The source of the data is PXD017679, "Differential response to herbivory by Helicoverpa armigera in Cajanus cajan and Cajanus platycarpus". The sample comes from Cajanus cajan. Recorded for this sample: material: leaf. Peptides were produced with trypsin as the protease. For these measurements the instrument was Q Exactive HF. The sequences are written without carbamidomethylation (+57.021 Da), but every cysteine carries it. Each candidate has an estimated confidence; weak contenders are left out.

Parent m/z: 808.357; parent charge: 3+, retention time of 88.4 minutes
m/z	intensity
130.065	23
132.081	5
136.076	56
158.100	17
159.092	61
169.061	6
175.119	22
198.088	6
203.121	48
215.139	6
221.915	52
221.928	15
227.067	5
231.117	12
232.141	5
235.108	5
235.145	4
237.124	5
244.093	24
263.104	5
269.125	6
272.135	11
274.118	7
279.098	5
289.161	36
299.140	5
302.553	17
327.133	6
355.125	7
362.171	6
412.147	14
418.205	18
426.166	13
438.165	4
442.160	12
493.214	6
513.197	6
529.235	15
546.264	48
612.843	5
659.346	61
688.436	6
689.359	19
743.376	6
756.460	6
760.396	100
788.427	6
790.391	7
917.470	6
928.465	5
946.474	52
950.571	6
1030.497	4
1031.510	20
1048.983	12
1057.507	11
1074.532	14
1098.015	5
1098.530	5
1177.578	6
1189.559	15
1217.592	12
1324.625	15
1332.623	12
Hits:
  MVFDYYASGAEDQWTLQENR (firm, 99%)
Formula: C107H151N27O36S
Calculated mass: 2422.0536 Da
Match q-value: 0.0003
Protein's organism: Cajanus cajan
Order not shown by the fragments: M1-V2, F3-D4, Y5-E11
Ion assignments:
- y1, 175.119
- y2, 289.161
- y3, 418.205
- y4, 546.264
- y5, 659.346
- y6, 760.396
- y7, 946.474
- y8, 1074.532
- y9, 1189.559
- b2, 231.117
- b4, 493.214
- y2-17, 272.135
- y4-17, 529.235
- y6-17, 743.376
- y7-18, 928.465
- y8-17, 1057.507
- a2, 203.121
- TL internal, 215.139
- YA internal, 235.108
- DQ internal, 244.093
- FD internal, 263.104
- DY internal, 279.098
- YY-28 internal, 299.140
- YY internal, 327.133
- VFD internal, 362.171
- FDY internal, 426.166
- DYY internal, 442.160
- DYYA internal, 513.197
- imm. Y, 136.076
- imm. W, 159.092